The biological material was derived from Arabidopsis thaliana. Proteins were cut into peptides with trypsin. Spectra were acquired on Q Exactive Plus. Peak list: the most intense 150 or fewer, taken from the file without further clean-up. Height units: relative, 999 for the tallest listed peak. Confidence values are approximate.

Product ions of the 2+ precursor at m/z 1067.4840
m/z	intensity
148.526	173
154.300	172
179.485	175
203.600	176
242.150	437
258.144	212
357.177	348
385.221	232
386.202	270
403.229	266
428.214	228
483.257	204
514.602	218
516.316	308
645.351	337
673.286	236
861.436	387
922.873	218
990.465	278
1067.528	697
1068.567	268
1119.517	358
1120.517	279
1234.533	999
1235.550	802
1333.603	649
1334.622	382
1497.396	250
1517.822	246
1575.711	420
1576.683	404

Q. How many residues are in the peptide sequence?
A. The peptide is 18 residues long.

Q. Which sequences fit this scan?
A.
- LQDAMNQVDEESEELQQK	0.99

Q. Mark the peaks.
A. 242.150 b2+ | 258.144 y2-NH3+ | 357.177 b3+ | 385.221 y3-H2O+ | 386.202 y3-NH3+ | 403.229 y3+ | 428.214 b4+ | 516.316 y4+ | 645.351 y5+ | 673.286 b6+ | 861.436 y7+ | 990.465 y8+ | 1119.517 y9+ | 1120.517 y9+ isotope | 1234.533 y10+ | 1333.603 y11+ | 1575.711 y13+